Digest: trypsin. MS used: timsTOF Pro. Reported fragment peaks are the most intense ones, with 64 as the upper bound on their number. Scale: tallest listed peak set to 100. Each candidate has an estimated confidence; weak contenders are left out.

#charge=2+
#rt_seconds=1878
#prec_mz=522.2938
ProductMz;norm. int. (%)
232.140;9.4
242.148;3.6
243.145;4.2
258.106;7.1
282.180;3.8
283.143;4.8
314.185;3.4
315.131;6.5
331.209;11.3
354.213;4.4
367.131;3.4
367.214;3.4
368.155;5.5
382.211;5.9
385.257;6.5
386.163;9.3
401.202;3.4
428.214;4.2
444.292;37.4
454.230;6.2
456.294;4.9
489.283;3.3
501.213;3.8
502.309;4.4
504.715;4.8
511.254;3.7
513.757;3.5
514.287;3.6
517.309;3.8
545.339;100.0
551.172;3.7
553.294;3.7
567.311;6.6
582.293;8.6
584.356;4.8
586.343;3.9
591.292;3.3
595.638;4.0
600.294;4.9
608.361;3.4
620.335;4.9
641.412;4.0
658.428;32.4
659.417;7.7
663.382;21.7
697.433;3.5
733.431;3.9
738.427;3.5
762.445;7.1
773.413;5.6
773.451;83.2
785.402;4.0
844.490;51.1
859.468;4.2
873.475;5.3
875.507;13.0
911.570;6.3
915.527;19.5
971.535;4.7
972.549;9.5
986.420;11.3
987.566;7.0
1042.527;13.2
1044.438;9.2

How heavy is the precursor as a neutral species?
Computed: 1042.573 Da. Method: (m/z − 1.00728) × 2.

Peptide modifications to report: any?
No, there is none to report.

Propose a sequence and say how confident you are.
* AGAADLTLVGR (high, 99%)

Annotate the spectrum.
232.14 y2
258.11 AAD internal
314.19 y3-17
315.13 GAAD internal
331.21 y3
368.16 b5-18
386.16 b5
401.20 ADLT internal
444.29 y4
545.34 y5
582.29 b7-18
600.29 b7
658.43 y6
773.45 y7
844.49 y8
915.53 y9
972.55 y10

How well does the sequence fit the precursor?
The error is -3.9 ppm relative to the theoretical m/z of 522.2958.